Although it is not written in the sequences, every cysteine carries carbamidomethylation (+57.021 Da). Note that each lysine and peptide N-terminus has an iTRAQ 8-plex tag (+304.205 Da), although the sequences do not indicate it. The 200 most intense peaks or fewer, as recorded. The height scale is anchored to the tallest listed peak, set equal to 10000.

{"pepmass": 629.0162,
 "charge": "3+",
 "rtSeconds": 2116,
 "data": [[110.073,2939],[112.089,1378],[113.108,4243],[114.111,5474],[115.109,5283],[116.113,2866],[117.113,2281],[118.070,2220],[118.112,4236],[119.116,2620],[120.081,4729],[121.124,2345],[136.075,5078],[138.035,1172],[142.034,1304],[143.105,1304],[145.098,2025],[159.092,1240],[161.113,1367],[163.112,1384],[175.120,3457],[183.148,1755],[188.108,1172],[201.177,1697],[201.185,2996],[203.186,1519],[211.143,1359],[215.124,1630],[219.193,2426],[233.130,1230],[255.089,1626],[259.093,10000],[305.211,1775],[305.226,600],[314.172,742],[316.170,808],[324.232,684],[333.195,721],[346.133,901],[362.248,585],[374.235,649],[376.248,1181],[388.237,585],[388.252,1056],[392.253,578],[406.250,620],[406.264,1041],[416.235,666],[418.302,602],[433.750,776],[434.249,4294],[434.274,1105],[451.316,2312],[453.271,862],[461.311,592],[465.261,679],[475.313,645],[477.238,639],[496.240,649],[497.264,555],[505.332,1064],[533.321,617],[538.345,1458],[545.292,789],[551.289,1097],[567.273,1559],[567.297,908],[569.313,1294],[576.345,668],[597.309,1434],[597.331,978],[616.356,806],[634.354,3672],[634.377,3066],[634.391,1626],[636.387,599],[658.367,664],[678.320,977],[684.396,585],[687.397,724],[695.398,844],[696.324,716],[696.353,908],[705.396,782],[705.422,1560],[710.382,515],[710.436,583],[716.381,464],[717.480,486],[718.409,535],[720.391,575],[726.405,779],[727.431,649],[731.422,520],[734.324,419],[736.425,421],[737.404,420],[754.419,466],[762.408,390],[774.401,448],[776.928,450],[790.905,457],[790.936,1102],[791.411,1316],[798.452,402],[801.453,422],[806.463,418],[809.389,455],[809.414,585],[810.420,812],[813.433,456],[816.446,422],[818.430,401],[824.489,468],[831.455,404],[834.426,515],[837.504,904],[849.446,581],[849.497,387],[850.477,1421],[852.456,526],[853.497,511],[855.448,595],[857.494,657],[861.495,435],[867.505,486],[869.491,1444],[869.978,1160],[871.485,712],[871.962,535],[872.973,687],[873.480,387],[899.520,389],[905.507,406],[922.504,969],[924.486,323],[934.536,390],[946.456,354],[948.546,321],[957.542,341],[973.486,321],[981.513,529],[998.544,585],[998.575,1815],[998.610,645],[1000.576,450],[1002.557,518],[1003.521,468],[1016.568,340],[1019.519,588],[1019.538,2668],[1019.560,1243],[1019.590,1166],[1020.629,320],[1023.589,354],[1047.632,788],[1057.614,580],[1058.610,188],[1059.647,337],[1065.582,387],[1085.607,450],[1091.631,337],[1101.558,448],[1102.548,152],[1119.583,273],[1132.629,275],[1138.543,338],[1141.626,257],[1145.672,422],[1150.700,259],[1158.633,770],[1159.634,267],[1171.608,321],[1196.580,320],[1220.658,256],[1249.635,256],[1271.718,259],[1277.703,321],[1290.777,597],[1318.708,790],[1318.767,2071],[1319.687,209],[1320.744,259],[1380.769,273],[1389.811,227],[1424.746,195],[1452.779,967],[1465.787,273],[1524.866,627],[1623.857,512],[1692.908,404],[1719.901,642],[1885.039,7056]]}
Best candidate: EYLRPLLEAYASR
Reliability: near certain
Modifications: only the fixed ones | Calculated mass: 1884.0412 Da | Mass error: -7.6 ppm | Intensity explained: 34% | Backbone bonds with an ion: 10 of 12 | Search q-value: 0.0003 | Measured neutral mass: 1884.027 Da | Residues the ladder does not order: L3-R4, A11-S12
What each peak is: precursor+ 1885.039, tag reporter 114.111, tag reporter 115.109, immonium Y 136.075, b1+ 434.249, tag reporter 113.108, tag reporter 118.112, y1+ 175.120, tag reporter 116.113, tag reporter 119.116, tag reporter 117.113, b8+ 1318.767, cleaved tag 305.211, b2+ 597.309, immonium R-NH3 112.089, y7-H2O+ 791.411, a2+ 569.313, y9+ 1019.560, a1+ 406.264, y6-H2O+ 678.320, y8+ 922.504, y5+ 567.297, int(PLLE) 453.271, b9++ 695.398, y12++ 726.405, b4++ 433.750, y10-NH3+ 1158.633, int(LEA) 314.172, y3+ 333.195, y6+ 696.324, int(LEAY) 477.238, a8+ 1290.777, y7+ 809.414, b10++ 776.928, b12-H2O+ 1692.908, y10-NH3+ 13C 1159.634, y11-NH3+ 1271.718, b9+ 1389.811

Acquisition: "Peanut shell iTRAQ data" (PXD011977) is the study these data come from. Sample from Arachis hypogaea. Recorded for this sample: run type: fraction series; material: shell; extract: high-pH reversed-phase peptide fraction; itraq channels: mixed treatment conditions. The digest was prepared with trypsin. The instrument used was TripleTOF 5600.